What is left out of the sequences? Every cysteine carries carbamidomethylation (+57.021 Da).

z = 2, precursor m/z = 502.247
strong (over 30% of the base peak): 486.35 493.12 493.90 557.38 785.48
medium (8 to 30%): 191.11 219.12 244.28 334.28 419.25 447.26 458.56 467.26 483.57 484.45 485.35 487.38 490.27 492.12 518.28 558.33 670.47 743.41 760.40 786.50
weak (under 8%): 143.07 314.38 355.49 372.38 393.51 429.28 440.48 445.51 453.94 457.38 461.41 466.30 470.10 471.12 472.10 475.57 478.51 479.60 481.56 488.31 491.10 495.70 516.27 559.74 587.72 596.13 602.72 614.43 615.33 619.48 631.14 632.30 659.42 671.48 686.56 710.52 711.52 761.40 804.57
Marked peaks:
y2+ 244.28
y3+ 372.38
y4+ 486.35
y5+ 557.38
y6+ 670.47
y7+ 785.48
b2+ 219.12
b3+ 334.28
b4+ 447.26
b5+ 518.28
b6+ 632.30
b7+ 760.40
b4-H2O+ 429.28
b6-NH3+ 615.33
b7-NH3+ 743.41
a2+ 191.11
a4+ 419.25
a5+ 490.27
precursor-H2O++ 493.12
y4+ M+1 487.38
y5+ M+1 558.33
y6+ M+1 671.48
b7+ M+1 761.40
y7+ M+1 786.50
Matches:
  SMDLANQPK - 0.99
Intensity explained: 64%; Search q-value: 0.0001; Observed mass: 1002.479 Da; Stretches of unproven order: S1-M2, P8-K9

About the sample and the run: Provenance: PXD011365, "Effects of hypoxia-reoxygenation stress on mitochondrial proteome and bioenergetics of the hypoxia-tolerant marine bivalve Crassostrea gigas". The sample was prepared from Magallana gigas. The sample: material: gill mitochondria; extract: phosphoprotein-enriched mitochondrial proteins. Proteins were subjected to digestion with trypsin. The fragment scans are low resolution (about ±0.5 m/z).